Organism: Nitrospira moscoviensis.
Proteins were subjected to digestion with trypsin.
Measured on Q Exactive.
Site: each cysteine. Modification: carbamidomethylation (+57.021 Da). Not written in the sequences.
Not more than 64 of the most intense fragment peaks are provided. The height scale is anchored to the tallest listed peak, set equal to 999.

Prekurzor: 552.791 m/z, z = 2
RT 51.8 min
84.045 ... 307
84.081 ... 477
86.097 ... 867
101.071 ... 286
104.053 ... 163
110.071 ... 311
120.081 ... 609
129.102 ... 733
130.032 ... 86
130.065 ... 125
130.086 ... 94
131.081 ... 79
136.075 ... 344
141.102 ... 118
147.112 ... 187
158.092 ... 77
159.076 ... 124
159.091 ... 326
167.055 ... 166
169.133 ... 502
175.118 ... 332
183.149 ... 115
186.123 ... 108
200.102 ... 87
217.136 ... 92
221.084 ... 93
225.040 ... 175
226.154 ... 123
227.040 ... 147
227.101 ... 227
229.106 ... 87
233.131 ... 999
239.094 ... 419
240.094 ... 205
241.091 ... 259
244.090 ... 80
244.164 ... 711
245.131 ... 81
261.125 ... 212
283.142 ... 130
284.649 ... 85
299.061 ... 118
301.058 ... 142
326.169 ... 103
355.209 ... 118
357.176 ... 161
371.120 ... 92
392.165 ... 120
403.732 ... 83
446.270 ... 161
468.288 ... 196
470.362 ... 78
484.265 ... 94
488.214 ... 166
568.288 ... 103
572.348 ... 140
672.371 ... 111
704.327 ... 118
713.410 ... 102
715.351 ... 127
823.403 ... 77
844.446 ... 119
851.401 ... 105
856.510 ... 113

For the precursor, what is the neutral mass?
1103.567 Da, obtained as 2 × (m/z − 1.00728).

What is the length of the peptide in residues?
It has 9 residues.

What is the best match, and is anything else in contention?
M[Oxidation]IMIDQLPK
Probability: 90%
Close rivals: MIM[Oxidation]IDQLPK [5%]

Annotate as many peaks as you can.
84.045 -> imm. Q-NH3, 84.081 -> imm. K-NH3, 86.097 -> imm. L/I, 101.071 -> imm. Q, 104.053 -> imm. M, 129.102 -> y1-H2O, 130.086 -> y1-NH3, 147.112 -> y1, 226.154 -> y2-H2O, 233.131 -> a2, 244.164 -> y2, 261.125 -> b2, 357.176 -> internal IDQ, 392.165 -> b3, 488.214 -> internal MIDQ, 713.410 -> y6, 844.446 -> y7

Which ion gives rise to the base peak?
The m/z 233.131 peak is a2, meaning the first 2 residues (MI), charge 1+, minus CO.